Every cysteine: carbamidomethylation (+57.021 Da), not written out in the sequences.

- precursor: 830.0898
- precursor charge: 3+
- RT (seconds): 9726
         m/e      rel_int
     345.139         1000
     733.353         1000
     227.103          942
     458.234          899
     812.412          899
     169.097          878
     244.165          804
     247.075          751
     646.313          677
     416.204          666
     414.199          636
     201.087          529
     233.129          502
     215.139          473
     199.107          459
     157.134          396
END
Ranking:
#1 TENLGTLVSGPYIEALPSSTPGER (prob. 60%)
Neutral mass: 2487.248 Da
Peak identities:
* 345.14 = b3
* 414.20 = int(ENLG)
* 458.23 = b4
* 646.31 = y6
* 733.35 = y7

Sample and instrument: The biological material was derived from Pseudomonas aeruginosa PAO1. Proteomic study of how zinc availability affects Pseudomonas aeruginosa, comparing cultures grown in M9 minimal medium with or without 14.2 µM added Zn2+. Strain MPAO1 and a cntM knockout unable to make the zinc-complexing metabolite pseudopaline were used, with biological triplicates analysed by both DDA and DIA. Conditions of this sample: material: cells; medium: M9 minimal medium; time: 16 h (mid-log phase). Proteins were proteolysed with trypsin. The instrument was Q Exactive.